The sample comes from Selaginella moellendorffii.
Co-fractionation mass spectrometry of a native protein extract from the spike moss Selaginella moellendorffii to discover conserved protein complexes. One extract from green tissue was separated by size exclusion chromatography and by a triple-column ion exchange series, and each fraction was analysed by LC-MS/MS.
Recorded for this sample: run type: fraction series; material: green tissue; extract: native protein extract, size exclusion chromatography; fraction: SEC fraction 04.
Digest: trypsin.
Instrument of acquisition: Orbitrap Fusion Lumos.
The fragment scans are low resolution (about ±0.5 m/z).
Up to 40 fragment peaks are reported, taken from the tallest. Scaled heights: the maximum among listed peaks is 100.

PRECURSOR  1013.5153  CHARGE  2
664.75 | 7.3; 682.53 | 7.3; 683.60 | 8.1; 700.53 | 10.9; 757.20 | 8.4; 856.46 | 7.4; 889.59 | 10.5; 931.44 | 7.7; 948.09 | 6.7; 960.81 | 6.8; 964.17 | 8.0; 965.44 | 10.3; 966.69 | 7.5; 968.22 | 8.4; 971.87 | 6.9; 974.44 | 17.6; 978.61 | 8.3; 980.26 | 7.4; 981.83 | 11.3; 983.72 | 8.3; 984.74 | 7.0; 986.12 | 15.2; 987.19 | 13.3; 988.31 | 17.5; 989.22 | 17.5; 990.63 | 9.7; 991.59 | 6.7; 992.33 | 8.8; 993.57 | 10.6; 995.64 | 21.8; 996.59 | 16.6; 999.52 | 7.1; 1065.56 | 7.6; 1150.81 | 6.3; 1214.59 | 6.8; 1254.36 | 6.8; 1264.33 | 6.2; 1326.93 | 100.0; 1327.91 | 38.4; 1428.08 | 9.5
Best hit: LQQQTTPPATANATDLEAR - strong, 90%
Precursor mass error: +1.7 ppm
Cleavages seen: 5 of 18
Neutral mass: 2025.016 Da
Residues whose order the peaks leave open: L1-T5, P7-A9, N12-R19
Peak labels:
664.75 | 7.3 <none>; 682.53 | 7.3 <b6-H2O>; 683.60 | 8.1 <b6-NH3>; 700.53 | 10.9 <b6>; 757.20 | 8.4 <none>; 856.46 | 7.4 <none>; 889.59 | 10.5 <y8>; 931.44 | 7.7 <none>; 948.09 | 6.7 <y18-H2O^2+>; 960.81 | 6.8 <y9>; 964.17 | 8.0 <none>; 965.44 | 10.3 <b9>; 966.69 | 7.5 <none>; 968.22 | 8.4 <none>; 971.87 | 6.9 <none>; 974.44 | 17.6 <none>; 978.61 | 8.3 <none>; 980.26 | 7.4 <none>; 981.83 | 11.3 <none>; 983.72 | 8.3 <none>; 984.74 | 7.0 <none>; 986.12 | 15.2 <none>; 987.19 | 13.3 <none>; 988.31 | 17.5 <none>; 989.22 | 17.5 <none>; 990.63 | 9.7 <none>; 991.59 | 6.7 <none>; 992.33 | 8.8 <none>; 993.57 | 10.6 <none>; 995.64 | 21.8 <none>; 996.59 | 16.6 <none>; 999.52 | 7.1 <none>; 1065.56 | 7.6 <none>; 1150.81 | 6.3 <none>; 1214.59 | 6.8 <none>; 1254.36 | 6.8 <none>; 1264.33 | 6.2 <none>; 1326.93 | 100.0 <y13>; 1327.91 | 38.4 <y13 isotope>; 1428.08 | 9.5 <y14>